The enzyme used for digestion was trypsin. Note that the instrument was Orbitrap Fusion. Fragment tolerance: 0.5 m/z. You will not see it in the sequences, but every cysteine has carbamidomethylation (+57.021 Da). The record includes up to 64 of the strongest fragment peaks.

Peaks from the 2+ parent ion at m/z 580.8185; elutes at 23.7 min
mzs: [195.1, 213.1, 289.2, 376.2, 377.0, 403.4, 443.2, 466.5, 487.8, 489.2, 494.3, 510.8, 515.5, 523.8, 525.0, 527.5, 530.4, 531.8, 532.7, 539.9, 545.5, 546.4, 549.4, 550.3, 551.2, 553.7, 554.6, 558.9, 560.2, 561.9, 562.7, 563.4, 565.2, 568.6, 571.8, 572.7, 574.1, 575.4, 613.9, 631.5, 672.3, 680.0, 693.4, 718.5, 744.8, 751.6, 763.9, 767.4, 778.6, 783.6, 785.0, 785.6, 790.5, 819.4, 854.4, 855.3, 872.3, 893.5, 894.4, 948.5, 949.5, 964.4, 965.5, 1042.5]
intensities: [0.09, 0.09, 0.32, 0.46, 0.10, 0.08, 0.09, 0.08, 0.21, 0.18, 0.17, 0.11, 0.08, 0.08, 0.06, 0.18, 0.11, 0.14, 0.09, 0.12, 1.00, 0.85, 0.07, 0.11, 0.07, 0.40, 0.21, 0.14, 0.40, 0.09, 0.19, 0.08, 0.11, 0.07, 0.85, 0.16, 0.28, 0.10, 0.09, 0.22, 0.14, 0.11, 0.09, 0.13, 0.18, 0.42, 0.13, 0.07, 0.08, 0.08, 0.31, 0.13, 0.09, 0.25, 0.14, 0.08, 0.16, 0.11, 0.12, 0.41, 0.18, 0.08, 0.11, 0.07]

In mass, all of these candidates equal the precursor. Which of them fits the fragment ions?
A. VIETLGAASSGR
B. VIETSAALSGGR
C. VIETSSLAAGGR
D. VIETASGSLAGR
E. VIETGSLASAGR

(B)
Matches among the b and y ions: 5 for A, 14 for B, 9 for C, 6 for D and 6 for E.

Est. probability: 99%
Assignments:
m/z 571.8: parent-18(2+)
m/z 376.2: y4
m/z 948.5: y10
m/z 560.2: y6
m/z 289.2: y3
m/z 819.4: y9
m/z 631.5: y7
m/z 949.5: y10 13C
m/z 489.2: y5
m/z 872.3: b9
m/z 672.3: b7
m/z 854.4: b9-18
m/z 718.5: y8
m/z 530.4: b5
m/z 377.0: y4 13C
m/z 213.1: b2
m/z 195.1: b2-18
m/z 443.2: b4
m/z 855.3: b9-18 13C
m/z 767.4: b8-18